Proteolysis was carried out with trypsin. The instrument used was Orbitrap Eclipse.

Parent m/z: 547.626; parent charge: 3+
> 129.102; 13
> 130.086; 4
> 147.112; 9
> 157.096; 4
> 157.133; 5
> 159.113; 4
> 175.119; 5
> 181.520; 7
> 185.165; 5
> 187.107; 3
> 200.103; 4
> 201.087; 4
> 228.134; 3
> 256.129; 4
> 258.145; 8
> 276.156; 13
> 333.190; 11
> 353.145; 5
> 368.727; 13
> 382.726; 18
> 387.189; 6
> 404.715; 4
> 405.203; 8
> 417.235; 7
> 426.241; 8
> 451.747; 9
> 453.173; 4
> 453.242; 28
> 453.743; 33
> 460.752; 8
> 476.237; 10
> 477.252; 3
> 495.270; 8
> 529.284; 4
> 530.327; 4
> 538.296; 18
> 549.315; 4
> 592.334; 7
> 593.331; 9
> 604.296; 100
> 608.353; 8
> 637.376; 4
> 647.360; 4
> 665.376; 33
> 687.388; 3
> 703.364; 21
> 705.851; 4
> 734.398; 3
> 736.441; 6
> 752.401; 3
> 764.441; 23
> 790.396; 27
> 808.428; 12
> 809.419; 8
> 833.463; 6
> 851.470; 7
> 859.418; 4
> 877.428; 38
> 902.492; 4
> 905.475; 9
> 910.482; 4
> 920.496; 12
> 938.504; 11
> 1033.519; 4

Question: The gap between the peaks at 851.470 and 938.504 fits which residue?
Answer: They sit 87.034 apart, and that matches serine (S) (residue mass 87.032).

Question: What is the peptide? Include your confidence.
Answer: KSHAALGVSSVGAAEEK
Match probability: 0.99
Not ruled out: -

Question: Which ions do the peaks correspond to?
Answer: 129.102 y1-H2O, 130.086 y1-NH3, 147.112 y1, 157.096 int(GV), 159.113 int(VS-CO), 187.107 int(VS), 200.103 int(GAA), 201.087 int(AE), 228.134 int(VGA), 258.145 y2-H2O, 276.156 y2, 333.190 b7²⁺, 382.726 b8²⁺, 387.189 y3-H2O, 405.203 y3, 417.235 b9-H2O²⁺, 426.241 b9²⁺, 460.752 b10-H2O²⁺, 476.237 y4, 495.270 b5, 604.296 y6, 608.353 b6, 637.376 a7, 647.360 b7-H2O, 665.376 b7, 703.364 y7, 764.441 b8, 790.396 y8, 833.463 b9-H2O, 851.470 b9, 859.418 y9-H2O, 877.428 y9, 920.496 b10-H2O, 938.504 b10, 1033.519 y11